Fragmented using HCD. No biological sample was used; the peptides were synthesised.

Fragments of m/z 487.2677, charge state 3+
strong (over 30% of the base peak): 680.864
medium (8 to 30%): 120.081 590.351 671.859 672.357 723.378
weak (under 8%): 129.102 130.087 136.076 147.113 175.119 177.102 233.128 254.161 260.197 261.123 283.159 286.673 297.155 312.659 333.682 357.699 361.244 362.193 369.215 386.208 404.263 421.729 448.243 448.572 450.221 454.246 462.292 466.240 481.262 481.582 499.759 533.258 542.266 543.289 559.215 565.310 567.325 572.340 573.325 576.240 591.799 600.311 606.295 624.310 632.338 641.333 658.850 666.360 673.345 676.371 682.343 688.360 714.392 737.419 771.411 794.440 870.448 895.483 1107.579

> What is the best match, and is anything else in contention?
- VPRPDTGFQTTIK | 99%

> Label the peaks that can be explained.
147.113 -> y1 | 260.197 -> y2 | 361.244 -> y3 | 462.292 -> y4 | 590.351 -> y5 | 737.419 -> y6 | 369.215 -> y6^2 | 794.440 -> y7 | 895.483 -> y8 | 448.243 -> y8^2 | 632.338 -> y11^2 | 680.864 -> y12^2 | 454.246 -> y12^3 | 565.310 -> b5 | 283.159 -> b5^2 | 666.360 -> b6 | 333.682 -> b6^2 | 723.378 -> b7 | 362.193 -> b7^2 | 870.448 -> b8 | 499.759 -> b9^2 | 129.102 -> y1-18 | 130.087 -> y1-17 | 572.340 -> y5-18 | 573.325 -> y5-17 | 286.673 -> y5-18^2 | 671.859 -> y12-18^2 | 672.357 -> y12-17^2 | 591.799 -> b11-18^2 | 481.262 -> prec-18^3 | 254.161 -> internal PR | 466.240 -> internal PRPD | 624.310 -> internal PRPDTG | 120.081 -> F immonium
Probably co-isolated: PYNSNIGFYTKR, 3+, precursor 487.25. Ions: 175.119 -> y1 | 261.123 -> b2 | 404.263 -> y3 | 567.325 -> y4 | 576.240 -> b5 | 714.392 -> y5 | 771.411 -> y6